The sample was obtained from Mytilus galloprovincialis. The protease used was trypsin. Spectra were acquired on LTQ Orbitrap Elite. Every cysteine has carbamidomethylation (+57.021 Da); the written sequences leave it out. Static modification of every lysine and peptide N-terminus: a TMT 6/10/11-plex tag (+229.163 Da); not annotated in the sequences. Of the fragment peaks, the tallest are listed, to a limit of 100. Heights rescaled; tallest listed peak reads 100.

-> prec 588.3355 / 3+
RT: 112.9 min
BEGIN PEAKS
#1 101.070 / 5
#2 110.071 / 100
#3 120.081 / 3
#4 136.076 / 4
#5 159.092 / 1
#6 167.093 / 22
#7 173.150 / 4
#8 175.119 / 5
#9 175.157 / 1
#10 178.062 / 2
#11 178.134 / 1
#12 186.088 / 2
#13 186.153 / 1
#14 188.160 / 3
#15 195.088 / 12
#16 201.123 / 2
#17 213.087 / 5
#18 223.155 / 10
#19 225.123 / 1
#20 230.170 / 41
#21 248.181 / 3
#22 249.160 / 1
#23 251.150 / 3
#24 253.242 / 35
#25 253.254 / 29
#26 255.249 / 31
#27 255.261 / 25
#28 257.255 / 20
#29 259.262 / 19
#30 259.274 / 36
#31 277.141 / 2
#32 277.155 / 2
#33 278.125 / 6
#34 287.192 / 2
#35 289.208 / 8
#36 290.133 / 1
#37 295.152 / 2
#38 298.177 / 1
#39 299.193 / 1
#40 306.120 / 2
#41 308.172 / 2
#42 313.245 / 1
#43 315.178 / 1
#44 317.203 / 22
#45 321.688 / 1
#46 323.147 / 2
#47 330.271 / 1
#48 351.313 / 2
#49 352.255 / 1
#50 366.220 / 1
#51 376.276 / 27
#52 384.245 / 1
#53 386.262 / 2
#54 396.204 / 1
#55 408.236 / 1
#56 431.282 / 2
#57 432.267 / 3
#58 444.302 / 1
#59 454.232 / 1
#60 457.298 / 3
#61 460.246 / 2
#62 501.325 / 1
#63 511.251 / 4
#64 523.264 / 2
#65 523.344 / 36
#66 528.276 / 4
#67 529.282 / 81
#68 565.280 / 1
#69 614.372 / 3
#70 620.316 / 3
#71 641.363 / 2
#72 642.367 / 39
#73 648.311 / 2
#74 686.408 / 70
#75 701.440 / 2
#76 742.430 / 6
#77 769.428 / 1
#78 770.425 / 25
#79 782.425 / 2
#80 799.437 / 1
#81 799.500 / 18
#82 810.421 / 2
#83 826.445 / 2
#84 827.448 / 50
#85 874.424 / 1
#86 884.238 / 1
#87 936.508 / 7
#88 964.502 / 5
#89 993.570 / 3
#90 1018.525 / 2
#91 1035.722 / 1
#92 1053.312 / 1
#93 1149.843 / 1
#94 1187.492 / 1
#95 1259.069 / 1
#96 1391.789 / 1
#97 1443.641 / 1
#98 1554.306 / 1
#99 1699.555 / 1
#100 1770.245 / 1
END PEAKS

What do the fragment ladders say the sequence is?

The precursor sits at m/z 588.3355 with charge 3+, so the neutral mass is 1761.985 Da.

Stepping through the y ions from the C-terminus, beginning from water plus a proton (19.018):
y1 376.276: +357.258 = K(+229.16)
y2 523.344: +147.068 = F
y3 686.408: +163.064 = Y
y4 799.500: +113.092 = L/I
y6 993.570: +194.070 = a gap, perhaps G + H
From the final y ion to the full peptide (MH+): 769.42 = a gap, not read here

The b series goes from the N-terminus, and its starting value is a proton (1.007):
b1 317.203: +316.196 = S with the terminal +229.16
b3 529.282: +212.079 = a gap, perhaps D + P
b4 642.367: +113.085 = L/I
b5 770.425: +128.058 = Q
b6 827.448: +57.023 = G
b7 964.502: +137.054 = H

Result: S(212.079 Da)LQGHLYFK, incomplete where a mass is shown. L = Leu or Ile.

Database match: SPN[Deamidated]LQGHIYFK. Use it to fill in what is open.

The gap of 212.079 is PN[Deamidated], calculated 212.080.
Calculated mass 1761.982 Da; observed 1761.985 Da.

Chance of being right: 95%
Interpreted peaks: 101.07: immonium Q, 110.07: immonium H, 120.08: immonium F, 136.08: immonium Y, 167.09: int(GH-CO), 186.09: int(QG), 195.09: int(GH), 213.09: int(PN[Deamidated]), 223.16: int(HI-CO), 230.17: whole tag, 249.16: int(IY-CO), 251.15: int(HI), 277.16: int(IY), 289.21: a1, 308.17: int(GHI), 317.20: b1, 323.15: int(QGH), 376.28: y1, 386.26: a2, 454.23: int(PN[Deamidated]LQ), 511.25: int(PN[Deamidated]LQG), 523.34: y2, 529.28: b3, 614.37: a4, 642.37: b4, 648.31: int(PN[Deamidated]LQGH), 686.41: y3, 742.43: a5, 770.43: b5, 799.50: y4, 810.42: b6-NH3, 827.45: b6, 936.51: a7, 964.50: b7, 993.57: y6